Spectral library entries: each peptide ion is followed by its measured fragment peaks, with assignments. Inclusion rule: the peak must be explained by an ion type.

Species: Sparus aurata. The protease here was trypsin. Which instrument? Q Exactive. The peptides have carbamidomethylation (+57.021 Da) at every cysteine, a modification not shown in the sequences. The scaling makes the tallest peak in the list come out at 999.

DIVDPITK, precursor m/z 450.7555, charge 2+
70.066 → 158 (Imm-P)
72.081 → 272 (Imm-V)
74.061 → 30 (Imm-T)
84.081 → 65 (Imm-K-NH3)
86.097 → 517 (Imm-L/I)
88.040 → 34 (a1)
129.102 → 92 (y1-H2O)
130.086 → 46 (y1-NH3)
147.112 → 99 (y1)
183.149 → 52 (int. PI-CO)
185.164 → 61 (int. IV-CO)
187.107 → 15 (int. VD-CO)
201.123 → 999 (a2)
211.144 → 33 (int. PI)
213.087 → 13 (int. DP)
213.159 → 14 (int. IV)
215.102 → 17 (int. VD)
229.118 → 145 (b2)
230.149 → 27 (y2-H2O)
248.160 → 151 (y2)
294.180 → 16 (int. PIT-H2O)
312.154 → 41 (int. VDP)
312.191 → 44 (int. PIT)
326.170 → 15 (int. DPI)
440.286 → 15 (y4-H2O)
458.296 → 310 (y4)
573.323 → 59 (y5)
672.390 → 159 (y6)
Confidence: 0.99

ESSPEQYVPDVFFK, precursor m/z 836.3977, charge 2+
120.081 → 289 (Imm-F)
136.075 → 177 (Imm-Y)
147.112 → 130 (y1)
199.107 → 160 (int. PE-CO)
227.102 → 327 (int. PE)
294.181 → 135 (y2)
355.160 → 347 (int. PEQ)
441.248 → 116 (y3)
540.318 → 255 (y4)
606.290 → 110 (int. PDVFF)
617.295 → 116 (int. PEQYV)
684.841 → 121 (y11 2+)
752.394 → 999 (y6)
851.462 → 213 (y7)
1014.528 → 317 (y8)
1125.563 → 154 (y9-NH3)
Confidence: 0.99

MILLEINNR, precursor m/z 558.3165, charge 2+
84.044 → 65 (Imm-E-H2O)
86.096 → 999 (Imm-L/I)
87.055 → 28 (Imm-N)
102.055 → 67 (Imm-E)
104.053 → 140 (Imm-M)
112.087 → 23 (Imm-R-NH3)
158.091 → 21 (y1-NH3)
175.118 → 121 (y1)
199.179 → 113 (int. IL-CO)
215.138 → 29 (int. LE-CO)
217.135 → 425 (a2)
227.174 → 57 (int. IL)
228.133 → 19 (int. IN)
243.132 → 22 (int. LE)
245.130 → 200 (b2)
358.214 → 50 (b3)
386.177 → 18 (y3-NH3)
403.202 → 32 (y3)
516.286 → 90 (y4)
645.326 → 159 (y5)
758.410 → 160 (y6)
871.493 → 204 (y7)
Confidence: 0.99

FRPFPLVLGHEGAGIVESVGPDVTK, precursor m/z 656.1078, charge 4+
186.087 → 98 (int. GAG)
201.123 → 151 (int. VT)
213.086 → 69 (int. PD)
229.118 → 136 (int. VE)
248.160 → 112 (y2)
270.107 → 118 (int. GPD)
287.149 → 76 (b2-NH3)
341.181 → 77 (int. SVGP)
347.228 → 77 (y3)
559.307 → 195 (y5)
616.328 → 694 (y6)
647.356 → 125 (b11 2+)
675.867 → 118 (b12 2+)
711.386 → 163 (b13 2+)
715.396 → 141 (y7)
739.896 → 999 (b14 2+)
796.439 → 532 (b15 2+)
802.428 → 271 (y8)
845.973 → 186 (b16 2+)
857.501 → 77 (b7)
910.493 → 89 (b17 2+)
931.472 → 161 (y9)
945.004 → 134 (b18-H2O 2+)
1027.607 → 86 (b9)
Confidence: 0.99